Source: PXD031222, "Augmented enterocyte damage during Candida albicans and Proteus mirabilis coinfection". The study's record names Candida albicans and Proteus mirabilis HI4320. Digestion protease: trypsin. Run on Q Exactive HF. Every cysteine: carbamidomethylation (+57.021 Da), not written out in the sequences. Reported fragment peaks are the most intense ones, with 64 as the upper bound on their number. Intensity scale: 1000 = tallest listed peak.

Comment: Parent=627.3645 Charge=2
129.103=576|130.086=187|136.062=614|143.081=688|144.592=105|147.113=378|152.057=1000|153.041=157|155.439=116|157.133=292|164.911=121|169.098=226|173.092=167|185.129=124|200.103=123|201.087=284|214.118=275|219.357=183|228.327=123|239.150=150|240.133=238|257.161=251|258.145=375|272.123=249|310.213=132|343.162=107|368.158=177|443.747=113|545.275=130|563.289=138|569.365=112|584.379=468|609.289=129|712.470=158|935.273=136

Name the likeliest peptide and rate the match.
#1 AAAEAQKPIVQK (0.99)

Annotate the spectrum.
147.113 is y1, 584.379 is y5, 712.470 is y6, 143.081 is b2, 214.118 is b3, 343.162 is b4, 129.103 is y1-H2O, 130.086 is y1-NH3, 257.161 is y2-H2O, 258.145 is y2-NH3, 272.123 is int AAE, 310.213 is int PIV

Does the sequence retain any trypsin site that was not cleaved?
No, none.